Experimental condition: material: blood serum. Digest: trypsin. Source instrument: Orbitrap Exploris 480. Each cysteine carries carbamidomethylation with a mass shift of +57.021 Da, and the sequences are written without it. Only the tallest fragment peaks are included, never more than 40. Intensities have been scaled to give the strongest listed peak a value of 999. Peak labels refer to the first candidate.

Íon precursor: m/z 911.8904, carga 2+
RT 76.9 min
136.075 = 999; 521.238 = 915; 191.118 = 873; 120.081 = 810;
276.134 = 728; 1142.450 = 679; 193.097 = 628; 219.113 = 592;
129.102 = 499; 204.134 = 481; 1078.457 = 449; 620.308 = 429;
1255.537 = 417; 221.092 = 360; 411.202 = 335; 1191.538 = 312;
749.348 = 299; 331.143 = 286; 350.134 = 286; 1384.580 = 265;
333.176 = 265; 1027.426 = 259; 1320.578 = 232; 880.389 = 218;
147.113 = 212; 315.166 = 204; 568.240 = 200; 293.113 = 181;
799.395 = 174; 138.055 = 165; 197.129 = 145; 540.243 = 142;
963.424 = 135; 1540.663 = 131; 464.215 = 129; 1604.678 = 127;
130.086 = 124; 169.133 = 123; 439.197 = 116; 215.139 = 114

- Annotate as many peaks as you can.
  147.113 (y1 +K); 204.134 (y2 +G); 333.176 (y3 +E); 464.215 (y4 +M); 521.238 (y5 +G); 620.308 (y6 +V); 749.348 (y7 +E); 880.389 (y8 +M); 1027.426 (y9 +M[Oxidation]); 1142.450 (y10 +D); 1255.537 (y11 +I); 1384.580 (y12 +E); 219.113 (b2 +AF); 276.134 (b3 +G); 439.197 (b4 +Y); 568.240 (b5 +E); 129.102 (y1-H2O); 130.086 (y1-NH3); 315.166 (y3-H2O); 963.424 (y9-CH4SO); 1078.457 (y10-CH4SO); 1191.538 (y11-CH4SO); 1320.578 (y12-CH4SO); 1540.663 (y14-CH4SO); 191.118 (a2); 411.202 (a4); 540.243 (a5); 193.097 (int GY-CO); 221.092 (int GY); 293.113 (int YE); 350.134 (int GYE); 120.081 (imm F); 136.075 (imm Y)

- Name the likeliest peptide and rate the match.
  AFGYEIDM[Oxidation]MEVGMEGK (highly likely, 95%)

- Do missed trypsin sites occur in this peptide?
  Count: 0.